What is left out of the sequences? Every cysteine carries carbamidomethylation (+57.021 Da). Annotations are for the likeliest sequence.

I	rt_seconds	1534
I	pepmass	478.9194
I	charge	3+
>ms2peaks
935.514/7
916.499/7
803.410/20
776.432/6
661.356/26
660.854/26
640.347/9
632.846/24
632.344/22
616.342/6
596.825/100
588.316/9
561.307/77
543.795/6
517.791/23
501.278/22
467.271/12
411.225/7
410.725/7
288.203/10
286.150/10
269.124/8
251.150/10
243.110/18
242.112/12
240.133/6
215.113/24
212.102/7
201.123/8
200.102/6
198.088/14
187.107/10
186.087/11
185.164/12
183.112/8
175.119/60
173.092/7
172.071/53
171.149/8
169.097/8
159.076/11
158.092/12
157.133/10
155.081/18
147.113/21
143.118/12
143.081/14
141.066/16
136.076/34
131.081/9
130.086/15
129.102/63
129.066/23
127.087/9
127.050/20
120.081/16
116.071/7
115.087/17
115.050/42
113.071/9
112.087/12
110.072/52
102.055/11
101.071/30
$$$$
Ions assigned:
m/z 596.825: y10(2+)
m/z 561.307: y9(2+)
m/z 175.119: y1
m/z 172.071: b3
m/z 115.050: b2
m/z 136.076: Imm-Y
m/z 101.071: Imm-Q
m/z 661.356: y12(2+) iso1
m/z 660.854: y12(2+)
m/z 632.846: y11(2+) iso1
m/z 215.113: a4
m/z 129.066: int(GA)
m/z 517.791: y8(2+)
m/z 632.344: y11(2+)
m/z 501.278: y4
m/z 803.410: y6-17
m/z 243.110: b4
m/z 115.087: int(AA-28)
m/z 141.066: int(AS-18)
m/z 143.081: int(AA)
m/z 467.271: y7(2+)
m/z 112.087: Imm-R-17
m/z 158.092: y1-17
m/z 186.087: int(GGA)
m/z 159.076: int(AS)
m/z 286.150: y2-17
m/z 588.316: y10-17(2+)
m/z 131.081: int(AS-28)
m/z 640.347: y5-17
m/z 916.499: y7-17
m/z 411.225: y6(2+) iso1
m/z 410.725: y6(2+)
m/z 200.102: int(GAA)
First choice: GGGAASTLYRPTQR (prob. 99%)
Modified residues: none
Chemical formula: C60H99N21O20
Monoisotopic mass: 1433.7375 Da
Explained intensity: 65%
Bond coverage: 9 of 13
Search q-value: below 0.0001
Protein match: 60S acidic ribosomal protein P1 (PANT1444_LOCUS2006, A0A7S0E2D2)
Organism: Phaeocystis antarctica
Precursor neutral mass: 1433.736 Da
Residues whose order the peaks leave open: Y9-R10, P11-Q13

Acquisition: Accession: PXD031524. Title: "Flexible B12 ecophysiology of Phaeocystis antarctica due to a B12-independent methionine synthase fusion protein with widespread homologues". The sample originates from Phaeocystis antarctica. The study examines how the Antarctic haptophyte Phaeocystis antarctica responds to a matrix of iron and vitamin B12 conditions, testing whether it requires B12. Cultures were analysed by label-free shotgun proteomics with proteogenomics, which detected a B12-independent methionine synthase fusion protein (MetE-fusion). Protease used: trypsin. MS used: Q Exactive.